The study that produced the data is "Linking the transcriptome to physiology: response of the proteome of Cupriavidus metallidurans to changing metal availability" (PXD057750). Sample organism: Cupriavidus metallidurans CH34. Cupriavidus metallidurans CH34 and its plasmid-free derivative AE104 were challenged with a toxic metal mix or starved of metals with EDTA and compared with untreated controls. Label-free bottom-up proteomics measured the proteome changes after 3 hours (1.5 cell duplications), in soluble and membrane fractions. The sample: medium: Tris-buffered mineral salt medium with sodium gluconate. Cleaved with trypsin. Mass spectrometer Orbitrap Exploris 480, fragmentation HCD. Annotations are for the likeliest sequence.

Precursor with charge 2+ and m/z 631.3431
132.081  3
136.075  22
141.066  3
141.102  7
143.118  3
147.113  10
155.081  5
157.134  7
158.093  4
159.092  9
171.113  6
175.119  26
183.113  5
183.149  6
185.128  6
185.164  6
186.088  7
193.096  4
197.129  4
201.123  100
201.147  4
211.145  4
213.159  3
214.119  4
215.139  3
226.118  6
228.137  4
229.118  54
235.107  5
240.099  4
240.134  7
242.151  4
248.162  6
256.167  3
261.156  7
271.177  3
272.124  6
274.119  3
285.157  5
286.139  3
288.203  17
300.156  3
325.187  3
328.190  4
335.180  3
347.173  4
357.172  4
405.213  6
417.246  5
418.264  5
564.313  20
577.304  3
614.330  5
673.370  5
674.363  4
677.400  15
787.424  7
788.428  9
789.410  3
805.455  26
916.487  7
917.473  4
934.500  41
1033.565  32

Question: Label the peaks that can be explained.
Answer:
  175.12 y1 +R
  288.20 y2 +L
  417.25 y3 +E
  564.31 y4 +F
  677.40 y5 +L
  805.46 y6 +Q
  934.50 y7 +E
  1033.57 y8 +V
  229.12 b2 +DI
  328.19 b3 +V
  158.09 y1-NH3
  271.18 y2-NH3
  788.43 y6-NH3
  916.49 y7-H2O
  917.47 y7-NH3
  201.12 a2
  185.16 int(IV-CO)
  213.16 int(IV)
  242.15 int(QL)

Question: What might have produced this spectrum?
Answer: DIVEQLFELR
P(correct): 99%
Other possibilities: n/a

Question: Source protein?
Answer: GTPase (Rmet_0294, Q1LRP6), residues 404 to 413.

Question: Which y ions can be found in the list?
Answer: y1, y2, y3, y4, y5, y6, y7 and y8.

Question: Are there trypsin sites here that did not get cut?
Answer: No site was missed.